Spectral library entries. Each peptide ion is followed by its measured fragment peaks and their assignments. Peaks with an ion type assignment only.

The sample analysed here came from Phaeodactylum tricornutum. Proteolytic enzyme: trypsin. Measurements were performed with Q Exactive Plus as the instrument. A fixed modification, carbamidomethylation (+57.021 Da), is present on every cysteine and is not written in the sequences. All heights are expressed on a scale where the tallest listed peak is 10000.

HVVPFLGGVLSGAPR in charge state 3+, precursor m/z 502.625
(110.07;2437) = imm(H)
(120.08;10000) = imm(F)
(158.09;1196) = y1-17
(175.12;2917) = y1
(183.11;1277) = internal LS-18
(201.12;2018) = internal LS
(228.13;1033) = internal LGG
(237.13;1553) = b2
(255.14;3750) = y2-17
(272.17;2612) = y2
(318.19;1985) = b3-18
(336.20;2734) = b3
(347.21;865) = b6^2
(375.72;1805) = b7^2
(383.20;784) = y4-17
(400.23;4238) = y4
(487.26;7974) = y5
(580.32;3801) = b5
(600.34;5425) = y6
(807.45;3740) = b8
(813.46;2043) = y9
(906.51;1083) = b9
Confidence: 0.99

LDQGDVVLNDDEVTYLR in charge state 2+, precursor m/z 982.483
(136.08;1398) = imm(Y)
(175.12;2740) = y1
(201.12;1028) = a2
(228.14;388) = internal LN
(229.12;1436) = b2
(244.09;1311) = internal DQ
(272.12;1350) = internal GDV
(288.20;1082) = y2
(301.11;2404) = internal DQG
(357.18;806) = b3
(371.19;743) = internal GDVV
(400.18;586) = internal QGDV
(416.14;2036) = internal DQGD
(451.27;1035) = y3
(511.22;1089) = b5-18
(529.22;1180) = b5
(552.31;1412) = y4
(600.30;706) = a6
(610.29;943) = b6-18
(611.27;612) = b6-17
(628.29;1685) = b6
(651.38;1180) = y5
(709.36;615) = b7-18
(727.37;399) = b7
(780.42;2564) = y6
(895.45;2465) = y7
(1010.48;2056) = y8
(1107.51;741) = y9-17
(1124.53;5917) = y9
(1237.61;10000) = y10
(1336.67;7689) = y11
(1435.74;2066) = y12
(1550.79;830) = y13
(1607.79;2036) = y14
Confidence: 0.99